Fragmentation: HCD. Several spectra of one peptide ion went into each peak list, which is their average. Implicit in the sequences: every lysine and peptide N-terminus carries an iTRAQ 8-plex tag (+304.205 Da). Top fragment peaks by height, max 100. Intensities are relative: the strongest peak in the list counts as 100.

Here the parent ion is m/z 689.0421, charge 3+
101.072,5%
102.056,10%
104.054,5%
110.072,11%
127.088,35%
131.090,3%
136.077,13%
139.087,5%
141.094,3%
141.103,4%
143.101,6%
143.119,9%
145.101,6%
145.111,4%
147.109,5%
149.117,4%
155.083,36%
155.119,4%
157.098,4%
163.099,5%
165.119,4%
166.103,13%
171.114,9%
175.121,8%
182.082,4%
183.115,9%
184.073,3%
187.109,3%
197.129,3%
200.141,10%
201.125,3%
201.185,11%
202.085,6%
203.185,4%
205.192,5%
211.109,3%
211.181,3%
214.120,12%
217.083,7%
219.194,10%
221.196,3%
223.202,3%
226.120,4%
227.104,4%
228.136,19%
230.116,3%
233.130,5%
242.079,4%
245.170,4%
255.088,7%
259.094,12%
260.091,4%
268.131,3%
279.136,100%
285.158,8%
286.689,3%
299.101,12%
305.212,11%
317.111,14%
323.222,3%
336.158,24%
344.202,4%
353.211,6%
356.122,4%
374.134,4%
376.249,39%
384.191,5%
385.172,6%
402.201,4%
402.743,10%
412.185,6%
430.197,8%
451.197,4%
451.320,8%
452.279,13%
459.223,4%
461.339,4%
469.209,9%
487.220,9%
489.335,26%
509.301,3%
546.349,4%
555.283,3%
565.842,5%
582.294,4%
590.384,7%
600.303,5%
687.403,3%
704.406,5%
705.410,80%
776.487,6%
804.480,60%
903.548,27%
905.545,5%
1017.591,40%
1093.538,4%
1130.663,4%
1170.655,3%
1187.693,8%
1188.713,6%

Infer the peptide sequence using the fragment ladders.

In neutral form, the 3+ precursor at m/z 689.0421 has a mass of 2064.104 Da.

The y series goes from the C-terminus, and its starting value is water plus a proton (19.018):
y1 182.082: +163.064 = Y
y2 279.136: +97.054 = P
y3 336.158: +57.022 = G
Gap between the last y ion and the whole peptide (MH+): 1728.95 = a gap, left open

Take a proton (1.007) as the start and read the b series from the N-terminus:
b1 376.249: +375.242 = A with the terminal +304.21
b2 489.335: +113.086 = L/I
b3 590.384: +101.049 = T
b4 705.410: +115.026 = D
b5 804.480: +99.070 = V
b6 903.548: +99.068 = V
b7 1017.591: +114.043 = N
b8 1130.663: +113.072 = L/I
b9 1187.693: +57.030 = G

Joining the ladders at b 1187.693 and y 336.158: 542.27 = a gap, left open

That gives ALTDVVNLG[542.27 Da]GPY; these steps do not settle the rest. L stands for leucine or isoleucine, which have the same mass.

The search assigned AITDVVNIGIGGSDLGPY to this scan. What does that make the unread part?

IGGSDL weighs 542.270, for the gap of 542.27.
The peptide's calculated mass is 2064.105 Da.

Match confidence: 99%
Fragment ions: 127.088 (int(GP-CO)), 136.077 (imm Y), 143.119 (int(IG-CO)), 155.083 (int(GP)), 171.114 (int(IG)), 182.082 (y1), 184.073 (int(GGS-H2O)), 200.141 (int(NI-CO)), 202.085 (int(GGS)), 214.120 (int(VN)), 217.083 (int(TD)), 228.136 (int(NI)), 242.079 (int(GSD-H2O)), 260.091 (int(GSD)), 279.136 (y2), 285.158 (int(NIG)), 305.212 (cleaved tag), 317.111 (int(GGSD)), 336.158 (y3), 376.249 (b1), 461.339 (a2), 489.335 (b2), 590.384 (b3), 687.403 (b4-H2O), 705.410 (b4), 776.487 (a5), 804.480 (b5), 903.548 (b6), 1017.591 (b7), 1130.663 (b8), 1170.655 (b9-NH3), 1187.693 (b9), 1188.713 (b9 13C)